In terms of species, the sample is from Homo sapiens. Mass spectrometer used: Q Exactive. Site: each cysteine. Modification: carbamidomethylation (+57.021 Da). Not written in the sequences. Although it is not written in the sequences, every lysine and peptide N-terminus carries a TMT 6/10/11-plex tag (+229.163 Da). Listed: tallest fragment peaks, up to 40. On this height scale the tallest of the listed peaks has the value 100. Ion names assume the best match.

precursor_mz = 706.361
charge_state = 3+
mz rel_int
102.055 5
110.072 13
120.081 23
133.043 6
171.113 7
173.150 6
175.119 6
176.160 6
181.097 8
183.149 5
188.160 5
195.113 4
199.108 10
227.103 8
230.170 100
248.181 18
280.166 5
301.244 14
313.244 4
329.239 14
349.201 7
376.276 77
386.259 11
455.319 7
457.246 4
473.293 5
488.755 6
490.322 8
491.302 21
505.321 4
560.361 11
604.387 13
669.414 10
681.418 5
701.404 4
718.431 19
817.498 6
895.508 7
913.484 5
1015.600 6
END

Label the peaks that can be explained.
y1 at 376.276, y2 at 491.302, y3 at 604.387, y4 at 718.431, y5 at 817.498, y7 at 1015.600, y2-H2O at 473.293, y4-NH3 at 701.404, b4-H3PO4++ at 349.201, immonium F at 120.081, immonium C(cam) at 133.043, whole tag at 230.170

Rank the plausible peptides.
1. RNQS(+79.97)FCPTVNLDK	high, 99%

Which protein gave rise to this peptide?
Large ribosomal subunit protein uL15 (RPL27A, P46776), residues 65 to 77.

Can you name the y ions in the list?
y1, y2, y3, y4, y5 and y7.